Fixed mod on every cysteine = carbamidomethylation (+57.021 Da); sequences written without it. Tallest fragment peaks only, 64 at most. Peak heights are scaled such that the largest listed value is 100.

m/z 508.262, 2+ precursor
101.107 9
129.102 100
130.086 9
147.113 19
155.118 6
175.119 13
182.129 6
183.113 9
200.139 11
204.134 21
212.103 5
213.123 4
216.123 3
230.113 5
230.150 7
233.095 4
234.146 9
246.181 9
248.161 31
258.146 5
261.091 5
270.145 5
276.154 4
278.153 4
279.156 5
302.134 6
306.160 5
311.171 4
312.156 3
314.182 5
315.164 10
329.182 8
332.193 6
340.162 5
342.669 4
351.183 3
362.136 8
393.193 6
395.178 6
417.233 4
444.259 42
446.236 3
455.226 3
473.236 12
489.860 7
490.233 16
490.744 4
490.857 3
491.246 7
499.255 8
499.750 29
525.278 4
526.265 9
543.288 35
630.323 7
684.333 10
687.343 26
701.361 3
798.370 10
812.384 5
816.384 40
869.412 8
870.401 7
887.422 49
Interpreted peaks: [(147.11, "y1 +K"), (204.13, "y2 +G"), (332.19, "y3 +Q"), (446.24, "y4 +N"), (543.29, "y5 +P"), (630.32, "y6 +S"), (687.34, "y7 +G"), (816.38, "y8 +E"), (887.42, "y9 +A"), (200.14, "b2 +KA"), (329.18, "b3 +E"), (473.24, "b5 +GS"), (684.33, "b7 +PN"), (342.67, "b7(2+)"), (812.38, "b8 +Q"), (869.41, "b9 +G"), (129.10, "y1-H2O"), (130.09, "y1-NH3"), (314.18, "y3-H2O"), (315.16, "y3-NH3"), (526.27, "y5-NH3"), (798.37, "y8-H2O"), (870.40, "y9-NH3"), (182.13, "b2-H2O"), (183.11, "b2-NH3"), (311.17, "b3-H2O"), (312.16, "b3-NH3"), (455.23, "b5-H2O"), (101.11, "a1"), (499.26, "precursor-H2O(2+)"), (499.75, "precursor-NH3(2+)"), (212.10, "internal PN"), (340.16, "internal PNQ")]
Top candidate: KAEGSPNQGK
Certainty: 0.99
Next best: none
Chemical formula: C41H70N14O16
Intensity explained: 67%
Cleavages seen: 9 of 9
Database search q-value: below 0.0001
Species: Homo sapiens
Order taken from the database: none

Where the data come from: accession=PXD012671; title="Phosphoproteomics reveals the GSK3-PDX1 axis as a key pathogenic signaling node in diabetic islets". Species in the dataset: Homo sapiens and Mus musculus. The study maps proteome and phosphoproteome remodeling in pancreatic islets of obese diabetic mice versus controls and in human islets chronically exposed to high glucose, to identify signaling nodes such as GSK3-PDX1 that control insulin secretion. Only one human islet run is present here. Experimental condition: material: pancreatic islets. The digest was prepared with trypsin. Fragmentation was carried out by HCD, with Q Exactive as the instrument.